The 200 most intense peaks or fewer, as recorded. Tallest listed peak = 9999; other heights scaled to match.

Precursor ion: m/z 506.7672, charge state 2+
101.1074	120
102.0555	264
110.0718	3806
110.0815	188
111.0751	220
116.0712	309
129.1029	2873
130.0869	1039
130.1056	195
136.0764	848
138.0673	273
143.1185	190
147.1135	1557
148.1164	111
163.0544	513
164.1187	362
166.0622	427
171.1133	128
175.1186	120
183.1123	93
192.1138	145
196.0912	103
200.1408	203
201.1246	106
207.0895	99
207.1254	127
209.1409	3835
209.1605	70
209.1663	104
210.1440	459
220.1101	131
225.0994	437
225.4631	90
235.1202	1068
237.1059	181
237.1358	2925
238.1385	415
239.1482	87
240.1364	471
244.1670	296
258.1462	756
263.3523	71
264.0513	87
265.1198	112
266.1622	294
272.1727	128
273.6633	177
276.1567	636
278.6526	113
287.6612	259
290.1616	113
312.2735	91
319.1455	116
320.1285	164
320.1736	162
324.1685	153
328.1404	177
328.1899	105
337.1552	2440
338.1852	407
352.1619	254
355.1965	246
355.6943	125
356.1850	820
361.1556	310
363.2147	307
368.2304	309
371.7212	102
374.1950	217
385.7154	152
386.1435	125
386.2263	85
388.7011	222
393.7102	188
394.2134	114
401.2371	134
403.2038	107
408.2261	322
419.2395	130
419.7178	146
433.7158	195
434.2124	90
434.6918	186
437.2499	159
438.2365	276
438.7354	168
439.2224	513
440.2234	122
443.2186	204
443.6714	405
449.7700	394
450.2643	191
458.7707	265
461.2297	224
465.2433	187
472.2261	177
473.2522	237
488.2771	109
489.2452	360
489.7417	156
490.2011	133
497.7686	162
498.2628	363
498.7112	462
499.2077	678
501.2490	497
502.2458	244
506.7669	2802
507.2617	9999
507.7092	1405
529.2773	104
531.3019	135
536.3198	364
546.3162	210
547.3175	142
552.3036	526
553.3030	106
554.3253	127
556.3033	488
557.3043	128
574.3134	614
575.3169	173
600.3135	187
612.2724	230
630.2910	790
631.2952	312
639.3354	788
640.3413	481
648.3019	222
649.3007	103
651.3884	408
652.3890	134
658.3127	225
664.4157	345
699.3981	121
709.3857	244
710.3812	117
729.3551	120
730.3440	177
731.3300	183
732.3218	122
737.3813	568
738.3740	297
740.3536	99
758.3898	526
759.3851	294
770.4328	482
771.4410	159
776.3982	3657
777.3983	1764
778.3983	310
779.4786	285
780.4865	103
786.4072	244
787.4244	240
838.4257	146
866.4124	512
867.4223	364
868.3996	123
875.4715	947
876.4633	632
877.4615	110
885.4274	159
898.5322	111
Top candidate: HVHSLYEK - 0.99
Elemental formula: C46H69N13O13
Monoisotopic mass: 1011.5138 Da
Precursor mass error: +6.0 ppm
Matched intensity: 53%
Backbone bonds with an ion: 7 of 7
Protein match: Sulfurtransferase (C3Y92_12190, A0A4P6HRK8)
Protein positions: 173-180
Observed mass: 1011.520 Da
Order not shown by the fragments: none
Annotation:
101.1074  imm K
102.0555  imm E
110.0718  imm H
111.0751  imm H M+1
129.1029  y(1)-18
130.0869  y(1)-17
130.1056  y(1)-18 M+1
136.0764  imm Y
147.1135  y(1)
148.1164  y(1) M+1
183.1123  int. SL-18
201.1246  int. SL
207.0895  int. HS-18
209.1409  a(2)
210.1440  a(2) M+1
225.0994  int. HS
237.1358  b(2)
238.1385  b(2) M+1
258.1462  y(2)-18
276.1567  y(2)
278.6526  b(5)-18^2
287.6612  b(5)^2
320.1736  y(5)^2
324.1685  int. VHS
338.1852  int. HSL
356.1850  b(3)-18
374.1950  b(3)
388.7011  y(6)^2
433.7158  b(7)^2
437.2499  int. VHSL
438.2365  y(7)^2
438.7354  y(7)^2 M+1
439.2224  y(3)
440.2234  y(3) M+1
443.2186  b(4)-18
461.2297  b(4)
497.7686  p-18^2
498.2628  p-17^2
501.2490  int. HSLY
506.7669  p^2
546.3162  a(5)
547.3175  a(5) M+1
552.3036  y(4)
553.3030  y(4) M+1
556.3033  b(5)-18
557.3043  b(5)-18 M+1
574.3134  b(5)
575.3169  b(5) M+1
639.3354  y(5)
640.3413  y(5) M+1
709.3857  a(6)
737.3813  b(6)
758.3898  y(6)-18
776.3982  y(6)
777.3983  y(6) M+1
778.3983  y(6) M+2
838.4257  a(7)
866.4124  b(7)
867.4223  b(7) M+1
875.4715  y(7)

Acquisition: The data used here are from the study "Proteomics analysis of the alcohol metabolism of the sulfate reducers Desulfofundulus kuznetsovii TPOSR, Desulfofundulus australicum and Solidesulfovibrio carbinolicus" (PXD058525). Sample conditions: material: cells; genotype: wild type; treatment: electron donor: methanol; dose: 20 mM; medium: sulfate basal medium with cobalt and vitamin B12; time: mid-exponential phase. Proteins were digested with trypsin. Data were collected with HCD fragmentation on Orbitrap Exploris 480.